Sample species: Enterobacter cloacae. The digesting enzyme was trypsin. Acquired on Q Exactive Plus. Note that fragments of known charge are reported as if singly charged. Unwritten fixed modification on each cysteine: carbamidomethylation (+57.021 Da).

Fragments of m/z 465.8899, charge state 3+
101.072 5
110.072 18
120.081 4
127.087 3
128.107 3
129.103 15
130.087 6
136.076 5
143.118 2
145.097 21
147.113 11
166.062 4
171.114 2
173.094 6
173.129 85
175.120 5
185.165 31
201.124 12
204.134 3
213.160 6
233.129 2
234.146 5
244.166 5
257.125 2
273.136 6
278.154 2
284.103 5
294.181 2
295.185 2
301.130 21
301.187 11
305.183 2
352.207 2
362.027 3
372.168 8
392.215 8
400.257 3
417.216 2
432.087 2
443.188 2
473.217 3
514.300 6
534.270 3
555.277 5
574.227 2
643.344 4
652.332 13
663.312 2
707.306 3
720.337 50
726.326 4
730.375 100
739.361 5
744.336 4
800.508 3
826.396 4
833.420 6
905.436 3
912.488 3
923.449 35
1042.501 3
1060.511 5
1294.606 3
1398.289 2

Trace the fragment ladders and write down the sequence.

With a charge of 3+, the precursor at m/z 465.8899 amounts to 1394.648 Da as a neutral molecule.

y ladder (C-terminus first), start = water + proton (19.018):
y1 147.113: +128.095 = K
y2 234.146: +87.033 = S
y3 305.183: +71.037 = A
y4 392.215: +87.032 = S
y5 555.277: +163.062 = Y
y6 652.332: +97.055 = P
y7 739.361: +87.029 = S
y8 826.396: +87.035 = S
y9 923.449: +97.053 = P
y10 1060.511: +137.062 = H
y12 1294.606: +234.095 = maybe A + Y, or F + S, or H + P; order not shown
Step from the final y ion to the whole peptide (MH+): 101.05 = T

Start at 1.007 (a proton) and follow the b series from the N-terminus:
b2 173.094: +172.087 = maybe A + T; order not shown
b4 473.217: +300.123 = maybe H + Y, or N + W; order not shown
b ion 744.336: +271.119 = maybe D + R; order not shown

The complement of y 1294.606 lies 71.04 from b 173.094: A
The complement of y 1060.511 lies 163.06 from b 173.094: Y

Peptide match TAYHPSSPYSASK; calc. mass 1394.647 Da.

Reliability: near certain
Annotated peaks: 110.072 imm. H, 129.103 y1-H2O, 130.087 y1-NH3, 136.076 imm. Y, 145.097 a2, 147.113 y1, 173.094 b2, 234.146 y2, 305.183 y3, 372.168 internal AYH, 392.215 y4, 473.217 b4, 555.277 y5, 652.332 y6, 726.326 b7-H2O, 739.361 y7, 744.336 b7, 826.396 y8, 905.436 y9-H2O, 923.449 y9, 1042.501 y10-H2O, 1060.511 y10, 1294.606 y12